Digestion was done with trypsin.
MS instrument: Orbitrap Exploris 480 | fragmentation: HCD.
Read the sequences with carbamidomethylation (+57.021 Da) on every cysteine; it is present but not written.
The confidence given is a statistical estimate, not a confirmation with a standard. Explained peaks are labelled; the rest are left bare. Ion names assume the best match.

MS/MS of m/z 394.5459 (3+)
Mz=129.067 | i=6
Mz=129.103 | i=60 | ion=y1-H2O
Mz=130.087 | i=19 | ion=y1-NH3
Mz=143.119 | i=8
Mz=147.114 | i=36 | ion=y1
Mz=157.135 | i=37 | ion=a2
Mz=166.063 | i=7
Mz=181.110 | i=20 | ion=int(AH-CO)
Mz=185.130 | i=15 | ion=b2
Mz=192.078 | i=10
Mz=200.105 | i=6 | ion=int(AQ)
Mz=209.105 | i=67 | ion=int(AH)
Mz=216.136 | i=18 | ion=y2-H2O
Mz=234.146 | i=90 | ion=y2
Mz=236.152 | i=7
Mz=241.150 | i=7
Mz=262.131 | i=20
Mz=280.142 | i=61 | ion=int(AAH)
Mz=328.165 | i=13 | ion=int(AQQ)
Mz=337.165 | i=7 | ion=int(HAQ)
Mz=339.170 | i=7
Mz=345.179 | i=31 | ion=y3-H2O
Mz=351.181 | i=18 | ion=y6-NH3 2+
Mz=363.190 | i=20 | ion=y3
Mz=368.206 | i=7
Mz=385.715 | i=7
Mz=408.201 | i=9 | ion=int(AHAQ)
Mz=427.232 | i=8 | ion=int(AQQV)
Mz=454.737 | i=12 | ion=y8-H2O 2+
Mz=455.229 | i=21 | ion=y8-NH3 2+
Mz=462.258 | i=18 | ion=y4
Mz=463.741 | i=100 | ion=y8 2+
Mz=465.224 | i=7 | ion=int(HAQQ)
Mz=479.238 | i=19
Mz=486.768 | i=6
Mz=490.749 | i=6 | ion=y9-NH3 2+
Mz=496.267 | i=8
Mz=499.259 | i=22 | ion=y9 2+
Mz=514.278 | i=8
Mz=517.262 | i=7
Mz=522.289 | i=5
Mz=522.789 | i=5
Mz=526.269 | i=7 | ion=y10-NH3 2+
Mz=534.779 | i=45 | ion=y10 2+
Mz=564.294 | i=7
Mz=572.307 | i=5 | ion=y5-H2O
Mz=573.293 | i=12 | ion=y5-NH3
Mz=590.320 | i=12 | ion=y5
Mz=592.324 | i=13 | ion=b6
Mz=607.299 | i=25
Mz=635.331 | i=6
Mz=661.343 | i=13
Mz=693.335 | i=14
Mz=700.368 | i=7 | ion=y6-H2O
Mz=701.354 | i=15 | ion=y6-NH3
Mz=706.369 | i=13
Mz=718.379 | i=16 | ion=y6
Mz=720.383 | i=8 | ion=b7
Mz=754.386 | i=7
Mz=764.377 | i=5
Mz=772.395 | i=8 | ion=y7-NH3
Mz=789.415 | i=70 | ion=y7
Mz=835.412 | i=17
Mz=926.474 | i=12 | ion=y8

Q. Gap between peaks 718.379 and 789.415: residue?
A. The step is 71.036; alanine (A) has residue mass 71.037 and matches it.

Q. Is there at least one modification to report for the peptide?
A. No, nothing to report.

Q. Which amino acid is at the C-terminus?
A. Lysine, written K.

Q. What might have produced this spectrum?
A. LAAHAQQVESK
Confidence in the match: 99%

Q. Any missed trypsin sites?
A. Zero missed sites.

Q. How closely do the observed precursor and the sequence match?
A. Calculation gives m/z 394.5473, hence an error of -3.5 ppm.

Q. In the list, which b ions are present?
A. b2, b6 and b7.

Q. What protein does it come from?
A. Ribosome-binding protein 1-like isoform X1 (LOC113504836, A0A7E5WSG9), residues 579 to 589.